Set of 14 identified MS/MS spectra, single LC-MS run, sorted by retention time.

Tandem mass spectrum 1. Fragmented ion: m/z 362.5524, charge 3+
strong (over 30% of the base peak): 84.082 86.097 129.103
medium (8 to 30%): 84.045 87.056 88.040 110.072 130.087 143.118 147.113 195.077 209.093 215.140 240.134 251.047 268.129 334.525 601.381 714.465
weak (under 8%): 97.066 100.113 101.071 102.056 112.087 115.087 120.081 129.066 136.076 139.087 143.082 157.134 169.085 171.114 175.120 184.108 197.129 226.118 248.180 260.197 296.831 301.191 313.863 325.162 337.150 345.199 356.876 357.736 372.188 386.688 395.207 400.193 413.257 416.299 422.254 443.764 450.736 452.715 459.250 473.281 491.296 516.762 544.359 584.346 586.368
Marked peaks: 147.113 (y1 +K); 260.197 (y2 +L); 416.299 (y3 +R); 544.359 (y4 +Q); 601.381 (y5 +G); 301.191 (y5^2); 714.465 (y6 +I); 357.736 (y6^2); 422.254 (y7^2 +E); 372.188 (b3 +NKE); 129.103 (y1-H2O); 130.087 (y1-NH3); 584.346 (y5-NH3); 413.257 (y7-H2O^2); 226.118 (b2-NH3); 87.056 (a1); 356.876 (precursor-NH3^3); 84.045 (imm. E-H2O); 84.082 (imm. K-NH3); 86.097 (imm. L/I); 101.071 (imm. Q); 102.056 (imm. E); 112.087 (imm. R-NH3)
Leading candidate: NKEIGQRLK
Conf.: secure
Other candidates: nothing close
PTMs: none | Error: +0.1 ppm

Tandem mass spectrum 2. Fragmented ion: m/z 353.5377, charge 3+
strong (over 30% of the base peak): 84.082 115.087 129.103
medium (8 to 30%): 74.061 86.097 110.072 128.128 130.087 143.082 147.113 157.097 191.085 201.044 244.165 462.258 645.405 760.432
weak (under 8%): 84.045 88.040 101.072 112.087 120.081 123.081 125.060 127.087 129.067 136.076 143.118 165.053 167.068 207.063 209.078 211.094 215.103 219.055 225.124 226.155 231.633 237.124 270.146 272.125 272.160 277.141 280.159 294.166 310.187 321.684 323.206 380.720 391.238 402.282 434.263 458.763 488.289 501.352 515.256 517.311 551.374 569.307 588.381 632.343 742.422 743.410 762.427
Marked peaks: 147.113 (y1 +K); 74.061 (y1^2); 402.282 (y3 +RV); 501.352 (y4 +V); 588.381 (y5 +S); 645.405 (y6 +G); 323.206 (y6^2); 760.432 (y7 +D); 380.720 (y7^2); 458.763 (y9^2 +GV); 143.082 (b2 +AA); 129.103 (y1-H2O); 130.087 (y1-NH3); 742.422 (y7-H2O); 743.410 (y7-NH3); 115.087 (a2); 272.125 (GVD internal); 84.082 (imm. K-NH3); 88.040 (imm. D); 112.087 (imm. R-NH3)
Leading candidate: AAGVDGSVRVK
Conf.: secure
Other candidates: nothing close
PTMs: none | Error: +3.1 ppm

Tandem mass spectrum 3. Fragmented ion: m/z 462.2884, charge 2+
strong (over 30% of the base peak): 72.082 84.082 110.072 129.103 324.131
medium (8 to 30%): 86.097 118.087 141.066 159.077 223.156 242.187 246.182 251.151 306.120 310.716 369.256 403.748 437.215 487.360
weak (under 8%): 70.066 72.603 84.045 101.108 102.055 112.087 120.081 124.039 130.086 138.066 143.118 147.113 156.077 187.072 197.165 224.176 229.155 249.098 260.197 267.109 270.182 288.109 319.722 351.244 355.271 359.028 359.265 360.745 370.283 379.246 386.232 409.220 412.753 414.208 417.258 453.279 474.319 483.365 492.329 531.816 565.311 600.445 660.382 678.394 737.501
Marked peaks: 118.087 (y1 +V); 246.182 (y2 +K); 359.265 (y3 +I); 487.360 (y4 +K); 600.445 (y5 +I); 737.501 (y6 +H); 369.256 (y6^2); 187.072 (b2 +GE); 324.131 (b3 +H); 437.215 (b4 +I); 565.311 (b5 +K); 678.394 (b6 +I); 403.748 (b7^2 +K); 229.155 (y2-NH3); 360.745 (y6-NH3^2); 306.120 (b3-H2O); 660.382 (b6-H2O); 159.077 (a2); 409.220 (a4); 453.279 (precursor-H2O^2); 223.156 (HI-CO internal); 242.187 (IK internal); 249.098 (EH-H2O internal); 251.151 (HI internal); 267.109 (EH internal); 355.271 (IKI internal); 370.283 (KIK internal); 379.246 (HIK internal); 483.365 (IKIK internal); 492.329 (HIKI internal); 72.082 (imm. V); 84.045 (imm. E-H2O); 84.082 (imm. K-NH3); 86.097 (imm. L/I); 101.108 (imm. K); 102.055 (imm. E); 110.072 (imm. H)
Leading candidate: GEHIKIKV
Conf.: secure
Other candidates: nothing close
PTMs: none | Error: +2.4 ppm

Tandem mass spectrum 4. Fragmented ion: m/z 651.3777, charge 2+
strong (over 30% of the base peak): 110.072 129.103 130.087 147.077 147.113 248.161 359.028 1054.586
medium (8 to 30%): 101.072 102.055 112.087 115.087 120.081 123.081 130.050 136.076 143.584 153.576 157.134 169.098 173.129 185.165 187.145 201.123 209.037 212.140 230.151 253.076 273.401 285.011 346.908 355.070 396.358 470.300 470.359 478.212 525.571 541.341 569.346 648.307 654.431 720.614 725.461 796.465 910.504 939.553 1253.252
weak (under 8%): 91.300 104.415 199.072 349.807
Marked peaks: 147.113 (y1 +K); 248.161 (y2 +T); 478.212 (y4 +DD); 648.307 (y6 +AV); 470.300 (b4); 541.341 (b5 +A); 654.431 (b6 +L); 725.461 (b7 +A); 939.553 (b9 +VD); 1054.586 (b10 +D); 129.103 (y1-H2O); 130.087 (y1-NH3); 230.151 (y2-H2O); 187.145 (a2); 112.087 (imm. R-NH3)
Leading candidate: LTRVALAVDDTK
Conf.: secure
Other candidates: nothing close
PTMs: none | Error: +4.4 ppm

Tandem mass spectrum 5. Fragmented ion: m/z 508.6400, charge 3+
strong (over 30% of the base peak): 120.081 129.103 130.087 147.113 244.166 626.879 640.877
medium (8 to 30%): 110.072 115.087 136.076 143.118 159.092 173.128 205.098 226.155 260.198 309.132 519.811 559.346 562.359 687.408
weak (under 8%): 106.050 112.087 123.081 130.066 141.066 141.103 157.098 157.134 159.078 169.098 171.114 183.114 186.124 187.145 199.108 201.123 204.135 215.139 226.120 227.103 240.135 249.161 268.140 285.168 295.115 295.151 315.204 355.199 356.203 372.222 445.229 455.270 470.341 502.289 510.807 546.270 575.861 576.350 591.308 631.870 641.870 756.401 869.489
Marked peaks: 147.113 (y1 +K); 244.166 (y2 +P); 372.222 (y7^2); 285.168 (b2 +QR); 519.811 (b10^2); 576.350 (b11^2 +I); 640.877 (b12^2 +E); 129.103 (y1-H2O); 130.087 (y1-NH3); 226.155 (y2-H2O); 355.199 (y3-H2O); 268.140 (b2-NH3); 510.807 (b10-H2O^2); 631.870 (b12-H2O^2); 112.087 (imm. R-NH3)
Leading candidate: QRVGLARAVSIEPK
Conf.: probable
Other candidates: nothing close
PTMs: none | Error: +2.5 ppm

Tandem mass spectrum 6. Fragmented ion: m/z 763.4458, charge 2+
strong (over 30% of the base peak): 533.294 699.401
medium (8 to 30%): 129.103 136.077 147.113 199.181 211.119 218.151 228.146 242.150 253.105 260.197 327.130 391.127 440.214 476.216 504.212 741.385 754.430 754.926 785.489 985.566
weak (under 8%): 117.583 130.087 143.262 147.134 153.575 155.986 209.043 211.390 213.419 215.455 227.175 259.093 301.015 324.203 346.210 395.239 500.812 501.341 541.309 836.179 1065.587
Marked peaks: 147.113 (y1 +K); 218.151 (y2 +A); 346.210 (y3 +Q); 785.489 (y7); 985.566 (y9 +AE); 228.146 (b2 +AR); 541.309 (b5 +IAE); 741.385 (b7 +AE); 129.103 (y1-H2O); 130.087 (y1-NH3); 211.119 (b2-NH3); 324.203 (b3-NH3); 395.239 (b4-NH3); 754.430 (precursor-H2O^2); 754.926 (precursor-NH3^2)
Leading candidate: ARIAEAEARLVQAK
Conf.: probable
Other candidates: nothing close
PTMs: none | Error: +2.2 ppm

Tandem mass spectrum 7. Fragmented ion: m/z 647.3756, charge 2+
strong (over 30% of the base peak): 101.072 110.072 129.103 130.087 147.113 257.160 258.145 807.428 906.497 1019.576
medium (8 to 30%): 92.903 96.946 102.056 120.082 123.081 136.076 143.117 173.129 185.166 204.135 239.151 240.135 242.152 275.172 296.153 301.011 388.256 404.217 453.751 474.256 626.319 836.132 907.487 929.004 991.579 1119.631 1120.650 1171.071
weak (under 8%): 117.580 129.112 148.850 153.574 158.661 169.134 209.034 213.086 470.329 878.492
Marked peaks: 147.113 (y1 +K); 275.172 (y2 +Q); 388.256 (y3 +I); 807.428 (b6); 404.217 (b6^2); 906.497 (b7 +V); 453.751 (b7^2); 1019.576 (b8 +I); 129.103 (y1-H2O); 130.087 (y1-NH3); 257.160 (y2-H2O); 258.145 (y2-NH3); 296.153 (a2); 991.579 (a8); 242.152 (IQ internal); 101.072 (imm. Q); 102.056 (imm. E); 110.072 (imm. H)
Leading candidate: HWRVVEVIQK
Conf.: probable
Other candidates: nothing close
PTMs: none | Error: +1.0 ppm

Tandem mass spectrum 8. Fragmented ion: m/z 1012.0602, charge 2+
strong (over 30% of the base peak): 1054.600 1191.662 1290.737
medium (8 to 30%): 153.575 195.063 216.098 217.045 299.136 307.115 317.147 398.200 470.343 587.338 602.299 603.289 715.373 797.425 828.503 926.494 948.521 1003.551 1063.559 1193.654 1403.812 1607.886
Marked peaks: 828.503 (y7); 1054.600 (y9 +PE); 1191.662 (y10 +H); 1290.737 (y11 +V); 1403.812 (y12 +I); 1607.886 (y14 +GF); 216.098 (b2 +TN); 317.147 (b3 +T); 587.338 (y10-H2O^2); 299.136 (b3-H2O); 398.200 (b4-H2O); 602.299 (b6-H2O); 715.373 (b7-H2O); 1003.551 (precursor-NH3^2)
Leading candidate: TNTVGFIVHPEANRVQIK
Conf.: probable
Other candidates: nothing close
PTMs: none | Error: +2.4 ppm

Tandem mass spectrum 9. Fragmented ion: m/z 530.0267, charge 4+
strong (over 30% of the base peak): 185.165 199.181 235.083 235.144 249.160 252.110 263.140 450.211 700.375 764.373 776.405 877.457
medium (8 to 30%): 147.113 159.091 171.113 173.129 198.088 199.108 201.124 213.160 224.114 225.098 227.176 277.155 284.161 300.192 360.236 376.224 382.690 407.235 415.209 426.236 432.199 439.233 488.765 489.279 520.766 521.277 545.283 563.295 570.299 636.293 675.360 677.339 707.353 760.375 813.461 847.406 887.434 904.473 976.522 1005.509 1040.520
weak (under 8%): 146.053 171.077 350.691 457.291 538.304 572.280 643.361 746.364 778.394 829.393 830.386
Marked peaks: 147.113 (y1 +K); 707.353 (y6); 764.373 (y7 +G); 382.690 (y7^2); 877.457 (y8 +I); 439.233 (y8^2); 1040.520 (y9 +Y); 520.766 (y9^2); 570.299 (y10^2 +V); 252.110 (b2 +NH); 450.211 (b4 +PT); 563.295 (b5 +I); 677.339 (b6 +N); 457.291 (y4-CH4SO); 700.375 (y7-CH4SO); 746.364 (y7-H2O); 350.691 (y7-CH4SO^2); 813.461 (y8-CH4SO); 407.235 (y8-CH4SO^2); 976.522 (y9-CH4SO); 488.765 (y9-CH4SO^2); 235.083 (b2-NH3); 432.199 (b4-H2O); 545.283 (b5-H2O); 760.375 (b7-H2O); 847.406 (b8-H2O); 224.114 (a2); 171.113 (IG internal); 173.129 (SL-CO internal); 185.165 (LV-CO internal); 199.108 (PT internal); 201.124 (SL internal); 213.160 (LV internal); 235.144 (VY-CO internal); 249.160 (YI-CO internal); 263.140 (VY internal); 277.155 (YI internal); 300.192 (SLV internal); 376.224 (LVY internal); 426.236 (PTIN internal)
Leading candidate: NHPTINTSLVYIGADRAM[+15.9949]K
Conf.: secure
Other candidates: nothing close
PTMs: oxidation on M18 | Error: +2.0 ppm
Likely interfering peptide: ILVSHADNFDTQTWERGK/4 at m/z 530.02, with 227.176 (b2); 360.236 (y3); 489.279 (y4); 675.360 (y5); 776.405 (y6); 1005.509 (y8)

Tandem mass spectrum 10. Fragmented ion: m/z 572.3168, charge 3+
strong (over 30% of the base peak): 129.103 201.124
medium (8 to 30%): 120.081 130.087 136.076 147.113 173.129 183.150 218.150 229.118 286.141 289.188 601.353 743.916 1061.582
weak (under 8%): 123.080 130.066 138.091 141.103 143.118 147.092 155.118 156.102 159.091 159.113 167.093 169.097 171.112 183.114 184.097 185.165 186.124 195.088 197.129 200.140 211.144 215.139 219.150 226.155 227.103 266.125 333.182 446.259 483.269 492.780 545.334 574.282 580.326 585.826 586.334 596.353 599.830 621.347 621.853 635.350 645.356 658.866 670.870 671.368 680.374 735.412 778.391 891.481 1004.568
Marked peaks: 147.113 (y1 +K); 218.150 (y2 +A); 289.188 (y3 +A); 483.269 (y5 +GH); 596.353 (y6 +L); 601.353 (y11^2); 658.866 (y12^2 +D); 743.916 (y14^2 +GL); 229.118 (b2 +DL); 286.141 (b3 +G); 645.356 (b12^2); 129.103 (y1-H2O); 130.087 (y1-NH3); 200.140 (y2-H2O); 735.412 (y14-NH3^2); 201.124 (a2); 143.118 (LG-CO internal); 167.093 (GH-CO internal); 171.112 (LG internal); 195.088 (GH internal); 266.125 (GHA internal)
Leading candidate: DLGLDHIRQALGHAAK
Conf.: secure
Other candidates: nothing close
PTMs: none | Error: +0.7 ppm

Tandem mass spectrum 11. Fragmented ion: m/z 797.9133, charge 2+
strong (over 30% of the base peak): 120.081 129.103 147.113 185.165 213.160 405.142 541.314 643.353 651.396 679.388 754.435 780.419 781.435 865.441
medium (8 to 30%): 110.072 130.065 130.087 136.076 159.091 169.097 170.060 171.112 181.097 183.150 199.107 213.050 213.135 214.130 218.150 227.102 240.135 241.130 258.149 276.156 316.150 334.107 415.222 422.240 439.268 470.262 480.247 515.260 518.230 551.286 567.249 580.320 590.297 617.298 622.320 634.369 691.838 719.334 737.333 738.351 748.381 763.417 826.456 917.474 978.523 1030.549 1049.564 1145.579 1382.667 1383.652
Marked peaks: 147.113 (y1 +K); 276.156 (y2 +E); 480.247 (y4 +GF); 551.286 (y5 +A); 622.320 (y6 +A); 865.441 (y8 +KD); 978.523 (y9 +I); 1049.564 (y10 +A); 1382.667 (y13 +SDM); 691.838 (y13^2); 748.381 (y14^2 +L); 213.160 (b2 +VL); 415.222 (b4 +SD); 617.298 (b6 +MA); 129.103 (y1-H2O); 130.087 (y1-NH3); 258.149 (y2-H2O); 719.334 (y7-H2O); 185.165 (a2); 316.150 (LSD internal); 334.107 (SDM internal); 405.142 (SDMA internal); 120.081 (imm. F)
Leading candidate: VLSDMAIKDAAGFEK
Conf.: secure
Other candidates: nothing close
PTMs: none | Error: +3.0 ppm

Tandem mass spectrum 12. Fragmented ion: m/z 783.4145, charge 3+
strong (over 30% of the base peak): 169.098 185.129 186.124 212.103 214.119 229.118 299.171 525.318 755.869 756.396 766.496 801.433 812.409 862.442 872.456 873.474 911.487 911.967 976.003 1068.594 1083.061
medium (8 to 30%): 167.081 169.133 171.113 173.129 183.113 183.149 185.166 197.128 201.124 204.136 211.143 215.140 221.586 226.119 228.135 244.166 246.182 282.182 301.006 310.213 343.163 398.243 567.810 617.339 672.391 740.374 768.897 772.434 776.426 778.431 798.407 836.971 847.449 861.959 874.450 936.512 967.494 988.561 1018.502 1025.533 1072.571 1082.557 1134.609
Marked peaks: 204.136 (y2 +GK); 617.339 (y6); 755.869 (y14^2); 812.409 (y15^2 +I); 861.959 (y16^2 +V); 911.487 (y17^2 +V); 976.003 (y18^2 +E); 1025.533 (y19^2 +V); 1082.557 (y20^2 +N); 185.129 (b2 +AL); 299.171 (b3 +N); 398.243 (b4 +V); 186.124 (y2-H2O); 967.494 (y18-NH3^2); 343.163 (NVE internal); 1083.061 (y20^2+i)
Leading candidate: ALNVEVVIESTGRFTDREGAGK
Conf.: probable
Other candidates: nothing close
PTMs: none | Error: +3.6 ppm

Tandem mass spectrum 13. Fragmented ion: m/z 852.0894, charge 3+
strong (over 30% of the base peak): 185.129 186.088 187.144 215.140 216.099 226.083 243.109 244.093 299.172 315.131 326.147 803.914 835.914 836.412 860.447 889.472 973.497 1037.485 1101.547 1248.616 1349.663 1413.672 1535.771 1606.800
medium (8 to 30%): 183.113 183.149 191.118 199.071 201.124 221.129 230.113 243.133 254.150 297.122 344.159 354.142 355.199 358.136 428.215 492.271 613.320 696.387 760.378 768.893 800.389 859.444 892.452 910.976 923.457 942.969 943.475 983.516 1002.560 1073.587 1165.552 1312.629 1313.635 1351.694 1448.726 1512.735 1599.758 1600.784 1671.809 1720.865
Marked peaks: 613.320 (y4); 760.378 (y5 +F); 923.457 (y6 +Y); 1037.485 (y7 +N); 1165.552 (y8 +Q); 1312.629 (y9 +F); 1413.672 (y10 +T); 1512.735 (y11 +V); 1599.758 (y12 +S); 800.389 (y12^2); 835.914 (y13^2 +A); 892.452 (y14^2 +L); 942.969 (y15^2 +T); 185.129 (b2 +IA); 299.172 (b3 +N); 428.215 (b4 +E); 696.387 (y5-CH4SO); 859.444 (y6-CH4SO); 973.497 (y7-CH4SO); 1101.547 (y8-CH4SO); 1248.616 (y9-CH4SO); 1349.663 (y10-CH4SO); 1535.771 (y12-CH4SO); 1606.800 (y13-CH4SO); 860.447 (y14-CH4SO^2); 910.976 (y15-CH4SO^2); 297.122 (ANE-H2O internal); 315.131 (ANE internal); 326.147 (NQT-H2O internal); 344.159 (NQT internal); 358.136 (NEN internal); 836.412 (y13^2+i); 943.475 (y15^2+i); 1313.635 (y9+i)
Leading candidate: IANENQTLASVTFQNYFRM[+15.9949]YK
Conf.: secure
Other candidates: nothing close
PTMs: oxidation on M19 | Error: +5.5 ppm

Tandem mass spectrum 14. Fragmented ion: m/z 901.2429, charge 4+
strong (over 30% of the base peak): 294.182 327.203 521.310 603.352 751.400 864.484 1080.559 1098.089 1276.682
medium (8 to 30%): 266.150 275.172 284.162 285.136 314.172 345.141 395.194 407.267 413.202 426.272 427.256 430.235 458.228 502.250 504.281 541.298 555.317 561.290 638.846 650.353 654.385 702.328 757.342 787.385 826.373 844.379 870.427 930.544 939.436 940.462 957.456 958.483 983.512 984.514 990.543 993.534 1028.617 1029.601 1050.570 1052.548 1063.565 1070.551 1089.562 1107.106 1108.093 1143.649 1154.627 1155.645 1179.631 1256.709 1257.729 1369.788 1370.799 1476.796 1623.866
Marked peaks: 294.182 (y2 +FK); 407.267 (y3 +L); 521.310 (y4 +N); 650.353 (y5 +E); 751.400 (y6 +T); 864.484 (y7 +L); 993.534 (y8 +E); 1080.559 (y9 +S); 1179.631 (y10 +V); 1276.682 (y11 +P); 638.846 (y11^2); 1476.796 (y13 +SI); 1623.866 (y14 +F); 327.203 (b3 +VQV); 426.272 (b4 +V); 541.298 (b5 +D); 654.385 (b6 +L); 1028.617 (b9 +KFV); 1143.649 (b10 +D); 1107.106 (b19^2); 504.281 (y4-NH3); 1098.089 (b19-H2O^2); 1154.627 (b20-H2O^2); 266.150 (PVS-H2O internal); 284.162 (PVS internal); 285.136 (HF internal); 314.172 (VVD internal); 345.141 (TEN internal); 413.202 (PVSE internal); 427.256 (VVDL internal); 458.228 (LTEN internal)
Leading candidate: VQVVDLKFVDLIGTWQHFSIPVSELTENLFK
Conf.: secure
Other candidates: nothing close
PTMs: none | Error: +5.4 ppm

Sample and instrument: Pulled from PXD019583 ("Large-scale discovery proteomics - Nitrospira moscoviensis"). The sample under study is from Nitrospira moscoviensis. Conditions of this sample: strain: M-1; genome: NZ_CP011801.1; material: cells; medium: NOB mineral salts medium with nitrite; setting: membrane bioreactor, steady state; extract: membrane protein fraction (DDM solubilised). Digestion enzyme: trypsin. Data acquired on Q Exactive.